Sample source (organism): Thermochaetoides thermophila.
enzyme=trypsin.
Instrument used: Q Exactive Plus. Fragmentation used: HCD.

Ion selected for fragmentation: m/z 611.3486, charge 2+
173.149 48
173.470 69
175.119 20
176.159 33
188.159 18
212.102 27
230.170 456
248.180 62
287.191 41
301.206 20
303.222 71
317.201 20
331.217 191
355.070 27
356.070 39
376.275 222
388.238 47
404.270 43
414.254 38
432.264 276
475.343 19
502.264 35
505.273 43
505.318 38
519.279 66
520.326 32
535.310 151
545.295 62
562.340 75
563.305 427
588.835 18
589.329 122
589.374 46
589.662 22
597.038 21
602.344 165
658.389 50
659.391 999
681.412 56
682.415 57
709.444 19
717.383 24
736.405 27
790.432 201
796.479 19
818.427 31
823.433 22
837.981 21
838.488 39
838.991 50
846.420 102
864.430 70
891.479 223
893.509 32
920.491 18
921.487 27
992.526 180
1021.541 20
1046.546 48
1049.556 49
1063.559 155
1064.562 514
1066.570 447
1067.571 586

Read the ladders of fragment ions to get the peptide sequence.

The uncharged mass of the precursor at m/z 611.3486 (2+) is 1220.683 Da.

Reading the y ions from the C-terminus, with water plus a proton (19.018) as the start:
y1 376.275: +357.257 = K(+229.16)
y2 505.318: +129.043 = E
y3 562.340: +57.022 = G
y4 659.391: +97.051 = P
y5 790.432: +131.041 = M
y6 891.479: +101.047 = T
From the last y ion up to MH+: 330.21 = T with the terminal +229.16

Reading from the N-terminal end, the b series starts at a proton (1.007):
b1 331.217: +330.210 = T with the terminal +229.16
b2 432.264: +101.047 = T
b3 563.305: +131.041 = M
b5 717.383: +154.078 = a gap that may be G + P (this step gives no order)
b6 846.420: +129.037 = E
From the last b ion to the whole peptide (MH+, less water): 357.26 = K(+229.16)

The spectrum matches (+229.16)-TTMPGEK(+229.16), whose calculated mass is 1220.684 Da.

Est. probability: 99%
Fragment matches:
y4	659.391
cleaved tag	230.170
b3	563.305
b2	432.264
y6	891.479
y1	376.275
y5	790.432
b1	331.217
precursor-H2O^2	602.344
a3	535.310
b6	846.420
y3	562.340
a1	303.222
b3-H2O	545.295
a2	404.270
b2-H2O	414.254
y2	505.318
a6	818.427
b5	717.383